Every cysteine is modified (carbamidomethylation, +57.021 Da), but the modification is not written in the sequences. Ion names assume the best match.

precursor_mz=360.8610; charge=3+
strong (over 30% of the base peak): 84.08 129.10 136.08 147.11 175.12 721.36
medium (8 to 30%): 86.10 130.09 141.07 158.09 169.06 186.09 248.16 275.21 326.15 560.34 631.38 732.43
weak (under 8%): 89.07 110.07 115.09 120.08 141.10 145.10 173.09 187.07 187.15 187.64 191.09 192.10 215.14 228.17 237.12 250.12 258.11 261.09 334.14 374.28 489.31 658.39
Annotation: 84.08 (imm. K-NH3), 129.10 (y1-H2O), 130.09 (y1-NH3), 136.08 (imm. Y), 147.11 (y1), 158.09 (a2), 169.06 (b2-NH3), 186.09 (b2), 187.64 (y3++), 258.11 (int. AAD), 275.21 (y2), 374.28 (y3), 489.31 (y4), 560.34 (y5), 631.38 (y6), 732.43 (y7)
Rank 1: ANYTAADVKK - 99%
Mods: none
Chemical formula: C47H77N13O16
Monoisotopic mass: 1079.5611 Da
Intensity explained: 46%
Bonds covered: 8 of 9
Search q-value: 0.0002

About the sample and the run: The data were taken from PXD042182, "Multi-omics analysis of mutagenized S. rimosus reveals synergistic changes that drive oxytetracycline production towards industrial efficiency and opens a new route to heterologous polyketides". Organism(s): Streptomyces rimosus subsp. rimosus. Conditions of this sample: material: cells. Enzymatic digestion was performed using trypsin. The spectra were recorded on Q Exactive HF. Fragment peaks have been charge-reduced to 1+ wherever their charge could be determined.